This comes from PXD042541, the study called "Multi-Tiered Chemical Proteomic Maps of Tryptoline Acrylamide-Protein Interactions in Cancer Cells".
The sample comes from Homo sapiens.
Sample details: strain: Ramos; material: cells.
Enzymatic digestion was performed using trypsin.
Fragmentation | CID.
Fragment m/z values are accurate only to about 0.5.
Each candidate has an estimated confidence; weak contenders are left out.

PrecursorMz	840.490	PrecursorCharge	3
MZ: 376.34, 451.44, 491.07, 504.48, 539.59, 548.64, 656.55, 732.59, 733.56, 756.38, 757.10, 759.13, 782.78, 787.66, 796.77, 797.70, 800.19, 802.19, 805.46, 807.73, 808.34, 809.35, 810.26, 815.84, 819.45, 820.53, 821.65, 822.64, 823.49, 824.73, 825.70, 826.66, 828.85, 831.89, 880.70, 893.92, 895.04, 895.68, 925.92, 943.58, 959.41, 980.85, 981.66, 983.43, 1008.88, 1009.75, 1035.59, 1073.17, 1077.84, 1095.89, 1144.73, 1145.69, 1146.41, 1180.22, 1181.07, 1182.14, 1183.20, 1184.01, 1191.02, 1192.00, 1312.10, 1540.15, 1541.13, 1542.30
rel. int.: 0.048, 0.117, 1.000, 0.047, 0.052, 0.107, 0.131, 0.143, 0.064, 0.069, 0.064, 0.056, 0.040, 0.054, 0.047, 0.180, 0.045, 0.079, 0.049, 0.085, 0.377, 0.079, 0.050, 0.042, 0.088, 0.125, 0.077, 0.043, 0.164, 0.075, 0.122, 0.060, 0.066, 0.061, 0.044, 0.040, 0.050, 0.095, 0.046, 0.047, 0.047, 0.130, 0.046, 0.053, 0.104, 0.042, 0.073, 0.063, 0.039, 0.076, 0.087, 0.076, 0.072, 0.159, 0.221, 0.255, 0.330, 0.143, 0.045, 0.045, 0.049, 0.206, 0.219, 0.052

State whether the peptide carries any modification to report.
Yes. Modification(s): a TMTpro tag on the N-terminus, a TMTpro tag on K13 and a TMTpro tag on K14.

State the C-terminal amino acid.
K (lysine).

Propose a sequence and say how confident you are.
[TMTpro]-AQVEYLSISEDPK[TMTpro]K[TMTpro]
Conf.: 99%

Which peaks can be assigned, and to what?
* 376.34 = b(1)
* 451.44 = y(1)
* 491.07 = y(3)^2
* 504.48 = b(2)
* 548.64 = b(7)^2 or y(4)^2
* 656.55 = y(6)^2
* 732.59 = b(4)
* 733.56 = b(4) isotope
* 895.68 = b(5)
* 959.41 = y(11)^2
* 980.85 = y(3)
* 981.66 = y(3) isotope
* 1008.88 = y(12)^2

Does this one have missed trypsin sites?
The chain stayed uncut after K13, which makes 1.

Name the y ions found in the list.
y1, y3, y6, y11 and y12.